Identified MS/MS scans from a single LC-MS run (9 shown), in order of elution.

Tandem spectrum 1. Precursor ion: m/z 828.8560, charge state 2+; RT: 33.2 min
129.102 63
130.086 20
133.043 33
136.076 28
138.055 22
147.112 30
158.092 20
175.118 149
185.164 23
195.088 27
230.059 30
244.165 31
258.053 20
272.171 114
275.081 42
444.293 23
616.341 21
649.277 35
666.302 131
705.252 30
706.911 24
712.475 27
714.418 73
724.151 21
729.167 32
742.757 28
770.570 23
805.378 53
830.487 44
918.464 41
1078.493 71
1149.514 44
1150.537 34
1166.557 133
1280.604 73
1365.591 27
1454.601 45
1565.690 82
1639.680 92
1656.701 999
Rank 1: C(cam)NSEAC(cam)IRPAC(cam)YR
Confidence: highly likely
Chemical formula: C65H105N23O22S3 | Intensity explained: 64% | Bonds covered: 4 of 12
Fragment ions: a1 at 133.043, Imm-Y at 136.076, y1-17 at 158.092, y1 at 175.118, b2-17 at 258.053, b2 at 275.081, y5-17 at 649.277, y5 at 666.302, y6-17 at 805.378, y7-17 at 918.464, y8-17 at 1078.493, y9-17 at 1149.514, y9 at 1166.557, y11-17 at 1365.591, parent at 1656.701

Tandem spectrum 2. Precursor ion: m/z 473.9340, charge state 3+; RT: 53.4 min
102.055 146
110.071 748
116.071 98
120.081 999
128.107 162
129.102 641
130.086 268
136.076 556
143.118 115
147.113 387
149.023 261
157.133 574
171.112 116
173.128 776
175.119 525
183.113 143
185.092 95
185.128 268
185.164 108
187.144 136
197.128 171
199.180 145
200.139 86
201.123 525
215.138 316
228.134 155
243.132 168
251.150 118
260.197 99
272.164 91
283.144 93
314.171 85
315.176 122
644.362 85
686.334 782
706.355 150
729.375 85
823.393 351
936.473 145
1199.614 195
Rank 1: VTVAILHPNYHR
Confidence: highly likely
Chemical formula: C65H102N20O16 | Intensity explained: 52% | Bonds covered: 5 of 11
Fragment ions: Imm-H at 110.071, Imm-Y at 136.076, internal-VA-28 at 143.118, internal-AI-28 at 157.133, internal-VA at 171.112, a2 at 173.128, y1 at 175.119, b2-18 at 183.113, internal-AI at 185.128, b2 at 201.123, internal-LH at 251.150, y5 at 686.334, y6 at 823.393, y7 at 936.473

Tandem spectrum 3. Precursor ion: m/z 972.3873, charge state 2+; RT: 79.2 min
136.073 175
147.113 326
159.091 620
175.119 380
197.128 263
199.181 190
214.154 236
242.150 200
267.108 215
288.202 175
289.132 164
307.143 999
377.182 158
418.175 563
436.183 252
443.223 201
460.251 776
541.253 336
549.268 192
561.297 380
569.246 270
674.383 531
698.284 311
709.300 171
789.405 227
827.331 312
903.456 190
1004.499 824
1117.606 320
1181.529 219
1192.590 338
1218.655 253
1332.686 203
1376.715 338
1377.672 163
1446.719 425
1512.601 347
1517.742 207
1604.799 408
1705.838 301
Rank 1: GSTWHEEC(cam)FTC(cam)IEC(cam)K
Confidence: almost certain
Chemical formula: C81H118N22O28S3 | Intensity explained: 37% | Bonds covered: 9 of 14
Fragment ions: y1 at 147.113, Imm-W at 159.091, y2-18 at 289.132, y2 at 307.143, y3-18 at 418.175, y3 at 436.183, a5 at 541.253, y4 at 549.268, b5 at 569.246, b6 at 698.284, y5 at 709.300, b7 at 827.331, y11 at 1512.601

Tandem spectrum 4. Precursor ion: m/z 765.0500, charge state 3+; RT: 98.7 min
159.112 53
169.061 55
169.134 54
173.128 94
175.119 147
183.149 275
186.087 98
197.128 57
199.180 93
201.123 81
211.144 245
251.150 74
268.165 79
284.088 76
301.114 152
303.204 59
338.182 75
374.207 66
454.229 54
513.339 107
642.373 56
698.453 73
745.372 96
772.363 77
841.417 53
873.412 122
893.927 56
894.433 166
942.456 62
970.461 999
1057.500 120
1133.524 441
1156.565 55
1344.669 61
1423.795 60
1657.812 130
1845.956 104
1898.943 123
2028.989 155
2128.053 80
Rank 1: GQDFPGIADQENWHGKPLGVK
Confidence: highly likely
Chemical formula: C103H153N29O31 | Intensity explained: 14% | Bonds covered: 6 of 20
Fragment ions: b2-17 at 169.061, b2 at 186.087, b3-17 at 284.088, b3 at 301.114, y3 at 303.204, y5 at 513.339, y7 at 698.453, y17 at 1845.956

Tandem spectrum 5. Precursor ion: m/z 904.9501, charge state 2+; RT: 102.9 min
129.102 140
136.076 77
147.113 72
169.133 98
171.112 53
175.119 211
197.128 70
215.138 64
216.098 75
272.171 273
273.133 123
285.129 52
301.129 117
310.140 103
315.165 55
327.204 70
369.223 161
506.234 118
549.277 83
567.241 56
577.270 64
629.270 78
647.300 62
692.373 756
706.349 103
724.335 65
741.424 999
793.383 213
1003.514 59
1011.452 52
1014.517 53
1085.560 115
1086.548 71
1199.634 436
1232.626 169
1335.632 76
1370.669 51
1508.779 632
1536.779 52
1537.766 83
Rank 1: ADGPVHFASADPGEGLLR
Confidence: highly likely
Chemical formula: C79H121N23O26 | Intensity explained: 29% | Bonds covered: 5 of 17
Fragment ions: y1 at 175.119, a3 at 216.098, a6 at 549.277, b6 at 577.270, b7 at 724.335, y7 at 741.424, y10 at 1014.517, y11 at 1085.560, y12 at 1232.626

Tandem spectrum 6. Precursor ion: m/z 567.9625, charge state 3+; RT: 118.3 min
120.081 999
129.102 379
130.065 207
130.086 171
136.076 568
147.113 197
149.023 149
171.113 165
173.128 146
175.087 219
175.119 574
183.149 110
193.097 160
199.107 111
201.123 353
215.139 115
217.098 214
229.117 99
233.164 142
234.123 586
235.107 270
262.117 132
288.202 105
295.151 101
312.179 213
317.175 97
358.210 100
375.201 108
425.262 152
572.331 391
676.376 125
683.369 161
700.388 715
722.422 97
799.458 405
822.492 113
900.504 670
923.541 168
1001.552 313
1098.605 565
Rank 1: NFLDNPTTVQFIHR
Confidence: almost certain
Chemical formula: C77H116N22O22 | Intensity explained: 64% | Bonds covered: 11 of 13
Fragment ions: Imm-F at 120.081, internal-PT-28 at 171.113, internal-TV-28 at 173.128, y1 at 175.119, internal-PT at 199.107, internal-TV at 201.123, internal-LD at 229.117, a2 at 234.123, b2 at 262.117, y2-17 at 295.151, y2 at 312.179, b3 at 375.201, y3 at 425.262, y4 at 572.331, y5 at 700.388, y6 at 799.458, y7 at 900.504, y8 at 1001.552, y9 at 1098.605

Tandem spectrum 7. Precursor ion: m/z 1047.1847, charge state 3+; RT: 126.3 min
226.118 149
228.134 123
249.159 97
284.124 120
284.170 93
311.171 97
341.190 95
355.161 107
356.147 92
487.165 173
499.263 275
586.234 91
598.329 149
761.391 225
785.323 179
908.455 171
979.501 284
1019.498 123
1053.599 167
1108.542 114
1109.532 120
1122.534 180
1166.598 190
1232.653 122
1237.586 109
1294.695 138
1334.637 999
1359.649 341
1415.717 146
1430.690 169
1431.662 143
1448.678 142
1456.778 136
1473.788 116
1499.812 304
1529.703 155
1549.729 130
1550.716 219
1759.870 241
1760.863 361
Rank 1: VPNPDAAC(cam)LSLNKPITNPEEAFYVSAGHK
Confidence: almost certain
Chemical formula: C139H215N37O44S | Intensity explained: 57% | Bonds covered: 14 of 28
Fragment ions: internal-LN at 228.134, internal-PDA at 284.124, y2 at 284.170, b3 at 311.171, y3 at 341.190, internal-PDAA at 355.161, internal-PEE at 356.147, y5 at 499.263, y6 at 598.329, y7 at 761.391, y8 at 908.455, y9 at 979.501, y10 at 1108.542, y11 at 1237.586, y12 at 1334.637, y13-18 at 1430.690, y13-17 at 1431.662, y13 at 1448.678, y14 at 1549.729, y16 at 1759.870, y16 isotope at 1760.863

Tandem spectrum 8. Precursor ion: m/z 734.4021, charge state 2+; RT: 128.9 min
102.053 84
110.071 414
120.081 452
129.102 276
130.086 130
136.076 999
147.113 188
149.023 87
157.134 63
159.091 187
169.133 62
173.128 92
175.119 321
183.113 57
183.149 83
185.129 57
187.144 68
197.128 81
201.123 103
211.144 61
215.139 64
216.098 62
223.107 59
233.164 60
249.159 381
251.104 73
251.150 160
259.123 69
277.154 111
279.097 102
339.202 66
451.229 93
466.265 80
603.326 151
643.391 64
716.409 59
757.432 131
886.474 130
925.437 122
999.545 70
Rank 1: YIFSQILHGYVK
Confidence: highly likely
Chemical formula: C72H106N16O17 | Intensity explained: 58% | Bonds covered: 5 of 11
Fragment ions: Imm-H at 110.071, Imm-F at 120.081, y1-18 at 129.102, y1-17 at 130.086, Imm-Y at 136.076, y1 at 147.113, internal-SQ at 216.098, a2 at 249.159, internal-LH at 251.150, b2 at 277.154, y4 at 466.265, y5 at 603.326, y6 at 716.409

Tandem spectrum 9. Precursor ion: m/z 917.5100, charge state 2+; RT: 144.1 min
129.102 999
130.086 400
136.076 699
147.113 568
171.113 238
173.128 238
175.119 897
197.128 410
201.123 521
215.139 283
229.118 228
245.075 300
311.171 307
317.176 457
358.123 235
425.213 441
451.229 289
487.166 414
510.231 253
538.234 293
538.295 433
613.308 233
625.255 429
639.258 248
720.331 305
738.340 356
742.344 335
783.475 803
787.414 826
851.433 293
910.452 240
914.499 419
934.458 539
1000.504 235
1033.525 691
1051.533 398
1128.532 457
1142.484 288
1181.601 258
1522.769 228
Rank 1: DDGLHSLITVPVNNLVK
Confidence: highly likely
Chemical formula: C81H136N22O26 | Intensity explained: 46% | Bonds covered: 6 of 16
Fragment ions: y1-18 at 129.102, y1-17 at 130.086, y1 at 147.113, internal-PVN at 311.171, internal-PVNN at 425.213, a5 at 510.231, b5 at 538.234, internal-PVNNL at 538.295, b6 at 625.255, b7-18 at 720.331, b7 at 738.340, y7 at 783.475, b8 at 851.433, b9-18 at 934.458, b10-18 at 1033.525, b10 at 1051.533

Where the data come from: The analysed material came from Schistosoma mansoni. Experimental condition: material: male posterior third (back end); time: adult, 45 days after mouse infection; sex: male. Peptides were generated by digestion with trypsin.